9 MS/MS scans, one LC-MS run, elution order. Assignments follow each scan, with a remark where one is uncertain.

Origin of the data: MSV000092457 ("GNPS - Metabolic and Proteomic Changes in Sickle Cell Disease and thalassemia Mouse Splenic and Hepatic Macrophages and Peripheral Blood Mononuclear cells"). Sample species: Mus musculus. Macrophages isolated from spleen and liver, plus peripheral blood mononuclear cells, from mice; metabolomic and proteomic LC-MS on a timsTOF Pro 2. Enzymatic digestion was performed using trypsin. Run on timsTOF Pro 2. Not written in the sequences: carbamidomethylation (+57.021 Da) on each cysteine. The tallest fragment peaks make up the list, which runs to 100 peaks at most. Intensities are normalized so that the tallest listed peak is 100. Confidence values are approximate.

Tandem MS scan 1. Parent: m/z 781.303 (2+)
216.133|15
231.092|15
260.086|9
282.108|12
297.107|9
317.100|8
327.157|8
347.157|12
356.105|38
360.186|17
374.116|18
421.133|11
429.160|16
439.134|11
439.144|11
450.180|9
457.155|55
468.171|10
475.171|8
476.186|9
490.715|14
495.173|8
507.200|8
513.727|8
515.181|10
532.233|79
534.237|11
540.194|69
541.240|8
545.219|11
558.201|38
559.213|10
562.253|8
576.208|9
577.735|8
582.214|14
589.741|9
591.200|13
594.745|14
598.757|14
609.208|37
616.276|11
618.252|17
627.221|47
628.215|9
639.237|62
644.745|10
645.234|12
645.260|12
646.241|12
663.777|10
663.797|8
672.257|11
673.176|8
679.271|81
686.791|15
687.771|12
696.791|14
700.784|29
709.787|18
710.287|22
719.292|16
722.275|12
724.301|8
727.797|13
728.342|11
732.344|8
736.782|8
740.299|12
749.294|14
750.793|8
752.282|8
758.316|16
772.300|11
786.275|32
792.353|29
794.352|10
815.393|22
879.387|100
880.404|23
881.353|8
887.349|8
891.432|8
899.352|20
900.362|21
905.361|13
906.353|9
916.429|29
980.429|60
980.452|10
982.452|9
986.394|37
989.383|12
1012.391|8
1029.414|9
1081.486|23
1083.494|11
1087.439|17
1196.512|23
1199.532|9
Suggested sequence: EEDTTSLM[+31.9898]GDSGCK - 35%
Fragment ions: b4-H2O+ = 457.155 | b5-H2O+ = 558.201 | b3-H2O+ = 356.105 | y9+ = 986.394 | y7+ = 786.275 | y8+ isotope = 900.362 | y8+ = 899.352 | b3+ = 374.116 | y10+ = 1087.439 | b7-H2O+ = 758.316 | y11++ = 594.745 | b6-H2O+ = 645.234 | prec-H2O++ = 772.300 | y8++ = 450.180 | b5+ = 576.208 | b4+ = 475.171 | y8-H2O+ = 881.353

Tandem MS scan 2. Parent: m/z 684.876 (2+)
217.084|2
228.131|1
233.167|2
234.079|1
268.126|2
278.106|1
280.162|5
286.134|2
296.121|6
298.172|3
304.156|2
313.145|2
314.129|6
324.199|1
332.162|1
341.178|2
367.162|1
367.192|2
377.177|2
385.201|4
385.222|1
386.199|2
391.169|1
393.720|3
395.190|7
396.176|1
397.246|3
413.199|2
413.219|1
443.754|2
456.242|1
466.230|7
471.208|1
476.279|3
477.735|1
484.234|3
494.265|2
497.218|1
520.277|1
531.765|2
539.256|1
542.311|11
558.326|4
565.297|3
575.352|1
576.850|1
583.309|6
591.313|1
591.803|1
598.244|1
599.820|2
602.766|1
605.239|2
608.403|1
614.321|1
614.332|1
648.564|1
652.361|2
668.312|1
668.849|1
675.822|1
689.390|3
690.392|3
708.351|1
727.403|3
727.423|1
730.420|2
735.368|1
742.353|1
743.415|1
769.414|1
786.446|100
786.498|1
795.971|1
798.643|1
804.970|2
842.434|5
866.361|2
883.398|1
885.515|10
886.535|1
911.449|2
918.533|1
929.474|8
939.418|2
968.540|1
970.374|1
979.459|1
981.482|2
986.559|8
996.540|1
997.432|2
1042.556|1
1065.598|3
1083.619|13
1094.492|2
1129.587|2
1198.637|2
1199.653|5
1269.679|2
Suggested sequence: VADPTVPNVTVTR - 99%
Molecular formula: C59H101N17O20 | Intensity explained: 59% | Backbone bonds with an ion: 9 of 12 | Species: Mus musculus
Fragment ions: y7+ = 786.446 | y10+ = 1083.619 | y10++ = 542.311 | y8+ = 885.515 | y9+ = 986.559 | b5-H2O+ = 466.230 | b6+ = 583.309 | internal PTV-H2O = 280.162 | y5-NH3+ = 558.326 | y4+ = 476.279 | y10-H2O+ = 1065.598 | b6-H2O+ = 565.297 | internal PTV = 298.172 | y7++ = 393.720 | b5+ = 484.234 | y6+ = 689.390 | b3+ = 286.134 | y11+ = 1198.637 | internal DPTV = 413.199 | b3-H2O+ = 268.126 | y12+ = 1269.679 | y11++ = 599.820 | y9-H2O+ = 968.540 | y5+ = 575.352 | y11-NH3++ = 591.313 | a5+ = 456.242 | y7-NH3+ = 769.414

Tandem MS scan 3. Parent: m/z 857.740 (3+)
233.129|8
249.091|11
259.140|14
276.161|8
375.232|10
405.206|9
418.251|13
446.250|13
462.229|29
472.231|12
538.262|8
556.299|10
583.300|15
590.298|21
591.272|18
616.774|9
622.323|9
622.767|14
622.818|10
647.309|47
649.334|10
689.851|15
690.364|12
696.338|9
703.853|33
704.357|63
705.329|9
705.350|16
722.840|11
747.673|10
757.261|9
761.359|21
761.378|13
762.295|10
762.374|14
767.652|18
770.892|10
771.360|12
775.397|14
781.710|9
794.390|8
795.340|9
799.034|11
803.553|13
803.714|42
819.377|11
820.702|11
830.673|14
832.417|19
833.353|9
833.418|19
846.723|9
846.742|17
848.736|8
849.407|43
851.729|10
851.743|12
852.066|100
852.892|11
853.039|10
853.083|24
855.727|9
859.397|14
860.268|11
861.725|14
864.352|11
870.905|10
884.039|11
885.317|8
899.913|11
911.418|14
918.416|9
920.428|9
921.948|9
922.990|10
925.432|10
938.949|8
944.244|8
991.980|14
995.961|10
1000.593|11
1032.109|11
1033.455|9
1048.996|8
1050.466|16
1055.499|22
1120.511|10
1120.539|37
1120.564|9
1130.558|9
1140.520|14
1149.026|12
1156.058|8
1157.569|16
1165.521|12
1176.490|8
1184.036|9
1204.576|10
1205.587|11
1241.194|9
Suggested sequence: YPALHKPENQDIDW[+31.9898]GALEGETR - 90%
Molecular formula: C112H167N31O39 | Intensity explained: 38% | Backbone bonds with an ion: 14 of 21 | Species: Mus musculus
Fragment ions: prec-NH3+++ = 852.066 | y6+ = 704.357 | b11++ = 647.309 | y19++ = 1120.539 | b12++ = 703.853 | y4+ = 462.229 | b18++ = 1055.499 | y13++ = 761.359 | y8+ isotope = 833.418 | y8+ = 832.417 | y5+ = 591.272 | y9+ = 1050.466 | y2-NH3+ = 259.140 | y7+ = 775.397 | b13++ = 761.378 | prec-H2O+++ = 851.743 | y10+ = 1165.521 | y21++ = 1204.576 | b16-H2O++ = 925.432 | y3+ = 405.206 | y9-NH3+ = 1033.455 | y20++ = 1156.058 | a2+ = 233.129 | y2+ = 276.161

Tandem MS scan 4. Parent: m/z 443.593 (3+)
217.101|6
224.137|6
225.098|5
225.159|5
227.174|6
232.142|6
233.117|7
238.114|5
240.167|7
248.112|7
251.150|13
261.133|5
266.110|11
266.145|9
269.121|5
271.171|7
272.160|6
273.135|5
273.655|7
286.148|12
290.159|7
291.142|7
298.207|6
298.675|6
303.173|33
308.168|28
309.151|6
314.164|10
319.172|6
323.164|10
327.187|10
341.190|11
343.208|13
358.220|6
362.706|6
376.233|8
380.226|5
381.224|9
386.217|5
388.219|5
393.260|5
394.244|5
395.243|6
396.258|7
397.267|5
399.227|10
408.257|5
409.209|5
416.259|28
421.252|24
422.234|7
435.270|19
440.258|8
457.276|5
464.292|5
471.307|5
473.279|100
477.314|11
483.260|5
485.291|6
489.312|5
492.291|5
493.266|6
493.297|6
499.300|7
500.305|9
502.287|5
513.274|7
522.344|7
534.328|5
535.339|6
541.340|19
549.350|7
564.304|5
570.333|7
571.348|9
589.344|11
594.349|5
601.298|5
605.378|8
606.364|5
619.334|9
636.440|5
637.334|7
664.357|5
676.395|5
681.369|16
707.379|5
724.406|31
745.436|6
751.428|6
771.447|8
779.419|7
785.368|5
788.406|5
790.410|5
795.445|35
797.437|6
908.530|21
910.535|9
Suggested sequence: GHLLLAAT[-18.0106]PGLAGR - 90%
Molecular formula: C60H101N19O15 | Intensity explained: 42% | Backbone bonds with an ion: 10 of 13 | Species: Mus musculus
Fragment ions: y5+ = 473.279 | y9+ = 795.445 | y3+ = 303.173 | y8+ = 724.406 | b3+ = 308.168 | y4+ = 416.259 | b4+ = 421.252 | y10+ = 908.530 | y3-NH3+ = 286.148 | internal HLLL = 477.314 | y7++ = 327.187 | y4-NH3+ = 399.227 | b6+ = 605.378 | y6+ = 570.333 | b3-H2O+ = 290.159 | internal AT[-18.0106]PG = 309.151 | y2+ = 232.142 | y8++ = 362.706 | b8++ = 380.226 | y8-NH3+ = 707.379 | a4+ = 393.260 | b5+ = 534.328

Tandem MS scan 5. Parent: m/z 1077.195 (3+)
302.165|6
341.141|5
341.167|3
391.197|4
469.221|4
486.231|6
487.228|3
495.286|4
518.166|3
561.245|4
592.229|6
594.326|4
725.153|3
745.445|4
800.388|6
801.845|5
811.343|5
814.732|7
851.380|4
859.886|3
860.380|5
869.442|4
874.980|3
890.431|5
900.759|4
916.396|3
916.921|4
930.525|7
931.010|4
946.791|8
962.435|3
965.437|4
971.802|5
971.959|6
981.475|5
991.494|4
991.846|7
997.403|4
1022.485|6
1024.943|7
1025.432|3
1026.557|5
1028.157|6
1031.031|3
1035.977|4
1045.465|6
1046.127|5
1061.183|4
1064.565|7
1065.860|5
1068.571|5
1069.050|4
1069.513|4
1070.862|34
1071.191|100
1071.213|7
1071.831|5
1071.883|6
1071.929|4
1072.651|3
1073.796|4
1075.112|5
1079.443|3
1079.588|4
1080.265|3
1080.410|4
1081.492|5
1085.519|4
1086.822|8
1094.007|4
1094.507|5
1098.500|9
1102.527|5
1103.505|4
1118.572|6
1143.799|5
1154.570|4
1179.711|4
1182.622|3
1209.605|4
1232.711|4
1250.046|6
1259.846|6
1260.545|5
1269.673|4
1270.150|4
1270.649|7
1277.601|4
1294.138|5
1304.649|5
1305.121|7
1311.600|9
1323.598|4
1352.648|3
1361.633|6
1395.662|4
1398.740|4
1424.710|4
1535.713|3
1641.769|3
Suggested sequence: QQTQHAVEGDCDIHVLKQ[+0.9840]DGQFSVLFTK - 50% or QQTQHAVEGDCDIHVLKQDGQFSVLFTK as its M+1 isotope - 10%
The 1 Da shift has two readings: isotope or deamidation.
Fragment ions (top candidate): prec-H2O+++ = 1071.191 | y11+ = 1270.649 | b17-NH3++ = 971.959 | b4+ = 486.231 | b24++ = 1361.633 | b14-NH3++ = 801.845 | b10+ = 1094.507 | b15++ isotope = 860.380 | y9+ = 1026.557 | b19++ = 1102.527 | b3-NH3+ = 341.141 | y20++ = 1154.570 | y16++ = 931.010 | b18-H2O++ = 1035.977 | b15-NH3++ = 851.380 | b19-NH3++ = 1094.007 | y12+ = 1398.740 | b15++ = 859.886 | b9-NH3+ = 962.435 | b24-H2O++ = 1352.648

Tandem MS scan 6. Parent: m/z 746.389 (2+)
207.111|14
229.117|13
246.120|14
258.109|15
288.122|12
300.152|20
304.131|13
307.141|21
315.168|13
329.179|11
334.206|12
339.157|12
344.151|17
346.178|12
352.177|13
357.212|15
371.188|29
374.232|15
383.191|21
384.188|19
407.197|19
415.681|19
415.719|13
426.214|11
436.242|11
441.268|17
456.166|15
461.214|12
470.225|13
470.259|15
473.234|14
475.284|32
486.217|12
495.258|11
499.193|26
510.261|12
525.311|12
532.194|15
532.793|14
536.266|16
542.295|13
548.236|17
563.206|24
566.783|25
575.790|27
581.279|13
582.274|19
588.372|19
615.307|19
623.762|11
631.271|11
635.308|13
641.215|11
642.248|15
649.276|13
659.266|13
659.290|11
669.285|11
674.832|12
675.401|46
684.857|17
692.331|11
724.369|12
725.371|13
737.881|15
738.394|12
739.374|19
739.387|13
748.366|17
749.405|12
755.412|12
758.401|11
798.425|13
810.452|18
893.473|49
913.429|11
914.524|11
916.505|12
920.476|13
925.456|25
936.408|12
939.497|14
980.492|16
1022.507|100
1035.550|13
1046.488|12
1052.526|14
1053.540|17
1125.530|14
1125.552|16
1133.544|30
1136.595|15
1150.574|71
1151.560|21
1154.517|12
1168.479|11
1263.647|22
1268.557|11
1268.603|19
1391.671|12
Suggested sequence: EVIQEW[+31.9898]SLTNIK - 90%
Molecular formula: C66H106N16O23 | Intensity explained: 33% | Backbone bonds with an ion: 7 of 11 | Species: Mus musculus
Fragment ions: y8+ = 1022.507 | y9+ = 1150.574 | y7+ = 893.473 | y6+ = 675.401 | y4+ = 475.284 | y9-NH3+ = 1133.544 | internal IQE = 371.188 | y9++ = 575.790 | y9-H2O++ = 566.783 | internal QEW[+31.9898]S = 563.206 | y10+ = 1263.647 | b5-NH3+ = 582.274 | y5+ = 588.372 | internal EW[+31.9898]SL = 548.236 | y3-NH3+ = 357.212 | b4+ = 470.259 | prec-NH3++ = 737.881 | b2+ = 229.117 | internal LTN = 329.179

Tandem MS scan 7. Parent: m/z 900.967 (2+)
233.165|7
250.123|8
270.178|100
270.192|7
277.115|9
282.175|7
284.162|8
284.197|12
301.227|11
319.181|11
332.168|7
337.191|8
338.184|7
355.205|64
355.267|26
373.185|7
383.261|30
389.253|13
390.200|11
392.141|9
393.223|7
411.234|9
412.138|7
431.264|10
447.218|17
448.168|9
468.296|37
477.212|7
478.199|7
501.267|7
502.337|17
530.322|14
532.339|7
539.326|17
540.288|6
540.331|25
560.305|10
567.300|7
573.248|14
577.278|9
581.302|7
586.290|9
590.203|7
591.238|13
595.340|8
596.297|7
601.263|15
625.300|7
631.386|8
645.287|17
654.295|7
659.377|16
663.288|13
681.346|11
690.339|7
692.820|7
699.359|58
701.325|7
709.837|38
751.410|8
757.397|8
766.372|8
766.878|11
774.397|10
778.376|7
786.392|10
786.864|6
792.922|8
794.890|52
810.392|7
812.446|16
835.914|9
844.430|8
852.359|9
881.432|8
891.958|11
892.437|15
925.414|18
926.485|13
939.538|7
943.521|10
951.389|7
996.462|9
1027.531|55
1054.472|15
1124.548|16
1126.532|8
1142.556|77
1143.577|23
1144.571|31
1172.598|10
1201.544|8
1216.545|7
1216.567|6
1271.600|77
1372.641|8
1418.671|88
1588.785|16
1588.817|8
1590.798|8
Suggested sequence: LVGLFEDTNLCAIHAK - 99%
Molecular formula: C80H129N21O24S | Intensity explained: 57% | Backbone bonds with an ion: 13 of 15
Fragment ions: b3+ = 270.178 | y12+ = 1418.671 | y10+ = 1142.556 | y11+ = 1271.600 | y3+ = 355.205 | y6+ = 699.359 | y9+ = 1027.531 | y14++ = 794.890 | y12++ = 709.837 | y4+ = 468.296 | b4+ = 383.261 | a4+ = 355.267 | y5+ = 539.326 | y10-H2O+ = 1124.548 | y7+ = 812.446 | b6+ = 659.377 | y14+ = 1588.785 | y8+ = 926.485 | prec-H2O++ = 891.958 | y13++ isotope = 766.878 | internal LFE = 390.200 | y14-NH3++ = 786.392 | b7+ = 774.397 | y15-NH3++ = 835.914 | internal FE = 277.115 | internal FED = 392.141 | y15++ = 844.430 | y13++ = 766.372 | y3-NH3+ = 338.184 | y12-NH3++ = 701.325 | internal AIHA = 393.223

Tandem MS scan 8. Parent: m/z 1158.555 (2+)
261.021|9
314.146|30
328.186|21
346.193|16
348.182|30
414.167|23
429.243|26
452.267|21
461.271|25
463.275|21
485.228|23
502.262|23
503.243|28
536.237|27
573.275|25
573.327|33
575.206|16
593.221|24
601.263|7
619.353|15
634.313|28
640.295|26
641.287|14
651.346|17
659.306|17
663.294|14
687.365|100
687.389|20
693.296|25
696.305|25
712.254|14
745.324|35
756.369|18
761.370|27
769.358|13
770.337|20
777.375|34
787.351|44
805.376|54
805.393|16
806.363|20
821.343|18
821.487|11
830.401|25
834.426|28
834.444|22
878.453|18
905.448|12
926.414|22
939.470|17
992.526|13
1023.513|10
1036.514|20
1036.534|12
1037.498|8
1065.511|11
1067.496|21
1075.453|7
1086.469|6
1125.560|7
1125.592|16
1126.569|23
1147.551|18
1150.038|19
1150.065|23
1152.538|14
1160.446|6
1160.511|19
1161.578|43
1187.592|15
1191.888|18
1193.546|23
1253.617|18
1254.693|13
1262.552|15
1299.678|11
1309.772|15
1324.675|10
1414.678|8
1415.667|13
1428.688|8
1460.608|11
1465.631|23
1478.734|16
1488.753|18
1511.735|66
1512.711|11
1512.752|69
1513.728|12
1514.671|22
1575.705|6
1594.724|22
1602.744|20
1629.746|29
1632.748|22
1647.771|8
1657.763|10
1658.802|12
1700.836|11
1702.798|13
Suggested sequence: IVDDQSFPYQSTTFPELSNK - 99%
Molecular formula: C104H154N24O36 | Intensity explained: 29% | Backbone bonds with an ion: 10 of 19 | Species: Mus musculus
Fragment ions: y6+ = 687.365 | y13+ = 1511.735 | b7+ = 805.376 | b7-H2O+ = 787.351 | a7+ = 777.375 | y3+ = 348.182 | b14+ = 1629.746 | b6-H2O+ = 640.295 | y4+ = 461.271 | b13-NH3+ = 1465.631 | b10+ = 1193.546 | y7+ = 834.444 | b3+ = 328.186 | prec-NH3++ = 1150.038 | y13++ = 756.369 | b11-H2O+ = 1262.552 | b6-NH3+ = 641.287 | y9+ = 1036.534 | y14+ = 1658.802 | y12+ = 1414.678

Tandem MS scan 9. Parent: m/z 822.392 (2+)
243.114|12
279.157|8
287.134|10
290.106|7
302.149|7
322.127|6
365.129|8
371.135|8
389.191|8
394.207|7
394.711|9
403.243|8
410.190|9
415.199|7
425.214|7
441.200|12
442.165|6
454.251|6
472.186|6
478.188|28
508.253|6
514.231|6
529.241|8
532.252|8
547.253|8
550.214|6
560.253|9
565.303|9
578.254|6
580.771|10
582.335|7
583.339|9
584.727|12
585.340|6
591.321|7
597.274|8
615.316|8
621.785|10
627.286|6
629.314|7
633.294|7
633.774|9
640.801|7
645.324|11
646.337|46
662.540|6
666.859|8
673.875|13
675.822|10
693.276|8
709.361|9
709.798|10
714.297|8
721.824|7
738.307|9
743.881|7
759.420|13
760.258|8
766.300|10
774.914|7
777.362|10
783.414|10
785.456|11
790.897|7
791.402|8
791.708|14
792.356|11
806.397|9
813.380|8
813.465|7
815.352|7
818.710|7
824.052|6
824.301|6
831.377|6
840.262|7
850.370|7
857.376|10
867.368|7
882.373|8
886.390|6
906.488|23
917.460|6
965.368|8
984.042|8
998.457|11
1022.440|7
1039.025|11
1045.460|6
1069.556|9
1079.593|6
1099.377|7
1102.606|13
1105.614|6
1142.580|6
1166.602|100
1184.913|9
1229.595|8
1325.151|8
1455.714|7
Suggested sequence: STAW[+31.9898]PYFLPM[+15.9949]LNR - 80% or STAW[+31.9898]PYFLP[+15.9949]MLNR - 5%
The fragments leave the site open.
Species: Mus musculus
Fragment ions (top candidate): y9+ = 1166.602 | y5+ = 646.337 | b4+ = 478.188 | y7+ = 906.488 | y6+ = 759.420 | y9-CH4SO+ = 1102.606 | b8+ = 998.457 | y8+ = 1069.556 | b6+ = 738.307 | y4-NH3+ = 532.252 | prec-H2O++ = 813.380 | b7-H2O+ = 867.368 | y5-CH4SO+ = 582.335 | y5-NH3+ = 629.314 | y11+ = 1455.714